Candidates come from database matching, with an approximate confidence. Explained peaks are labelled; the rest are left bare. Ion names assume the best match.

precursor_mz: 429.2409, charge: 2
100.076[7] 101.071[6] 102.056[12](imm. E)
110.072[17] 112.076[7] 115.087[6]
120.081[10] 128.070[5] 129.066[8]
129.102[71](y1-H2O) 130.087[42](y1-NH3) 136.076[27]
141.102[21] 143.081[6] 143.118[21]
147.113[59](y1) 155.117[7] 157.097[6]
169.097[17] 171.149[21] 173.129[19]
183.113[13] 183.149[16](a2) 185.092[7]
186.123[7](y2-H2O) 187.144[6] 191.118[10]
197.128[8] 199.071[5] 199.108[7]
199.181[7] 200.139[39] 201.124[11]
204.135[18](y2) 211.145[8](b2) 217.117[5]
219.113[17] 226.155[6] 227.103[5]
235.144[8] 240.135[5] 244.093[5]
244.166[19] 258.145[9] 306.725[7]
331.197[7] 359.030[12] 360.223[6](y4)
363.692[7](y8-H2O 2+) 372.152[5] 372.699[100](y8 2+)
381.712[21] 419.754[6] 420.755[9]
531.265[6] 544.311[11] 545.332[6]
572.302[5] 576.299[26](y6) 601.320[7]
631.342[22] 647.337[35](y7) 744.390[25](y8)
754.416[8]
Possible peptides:
* LPASEGVGK (confidence 0.99)
Modifications: none
Cleavages seen: 6 of 8
Source protein: WD repeat-containing protein 7 (WDR7, Q9Y4E6)
Location: 869-877
Protein's organism: Homo sapiens
Precursor neutral mass: 856.467 Da

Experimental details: Taxon: Homo sapiens. Sample details: material: colorectal tissue, microdissected cells (FFPE); clinical group: adenoma. Digestion: trypsin. Fragmentation mode: HCD.